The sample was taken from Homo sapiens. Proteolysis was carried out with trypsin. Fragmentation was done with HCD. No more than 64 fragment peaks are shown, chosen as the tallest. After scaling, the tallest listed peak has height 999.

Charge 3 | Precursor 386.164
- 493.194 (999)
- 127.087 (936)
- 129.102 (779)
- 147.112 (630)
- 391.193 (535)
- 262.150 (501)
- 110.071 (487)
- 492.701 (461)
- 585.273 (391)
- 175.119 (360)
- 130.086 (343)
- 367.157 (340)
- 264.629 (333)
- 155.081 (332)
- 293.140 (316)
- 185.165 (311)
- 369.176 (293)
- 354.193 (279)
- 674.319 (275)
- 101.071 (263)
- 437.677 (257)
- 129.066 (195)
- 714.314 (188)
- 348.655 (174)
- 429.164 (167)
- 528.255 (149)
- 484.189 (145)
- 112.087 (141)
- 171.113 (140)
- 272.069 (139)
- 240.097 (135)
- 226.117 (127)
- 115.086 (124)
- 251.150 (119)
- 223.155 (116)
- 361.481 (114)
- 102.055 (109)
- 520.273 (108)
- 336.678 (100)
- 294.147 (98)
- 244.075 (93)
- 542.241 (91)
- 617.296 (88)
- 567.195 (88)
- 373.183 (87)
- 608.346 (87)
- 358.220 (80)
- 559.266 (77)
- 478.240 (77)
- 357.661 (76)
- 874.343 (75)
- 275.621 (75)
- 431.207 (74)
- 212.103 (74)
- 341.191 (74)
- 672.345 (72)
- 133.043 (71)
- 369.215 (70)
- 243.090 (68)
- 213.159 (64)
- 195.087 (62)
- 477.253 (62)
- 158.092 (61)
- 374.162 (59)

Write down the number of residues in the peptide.
Its length is 10 residues.

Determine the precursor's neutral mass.
Computed: 1155.470 Da. Method: (m/z − 1.00728) × 3.

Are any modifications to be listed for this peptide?
Yes. Present: carbamidomethylation on C4.

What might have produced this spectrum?
GPQC(+57.02)EGHESR (prob. 99%)

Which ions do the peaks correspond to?
101.071 immonium Q; 102.055 immonium E; 110.071 immonium H; 112.087 immonium R-NH3; 127.087 a2; 133.043 immonium C(cam); 155.081 b2; 158.092 y1-NH3; 175.119 y1; 195.087 internal GH; 226.117 internal PQ; 262.150 y2; 264.629 y4²⁺; 293.140 y5²⁺; 348.655 y6-H2O²⁺; 357.661 y6²⁺; 367.157 y9³⁺; 373.183 y3-H2O; 374.162 y3-NH3; 391.193 y3; 429.164 y7-NH3²⁺; 437.677 y7²⁺; 492.701 y8-H2O²⁺; 493.194 y8-NH3²⁺; 528.255 y4; 585.273 y5; 714.314 y6; 874.343 y7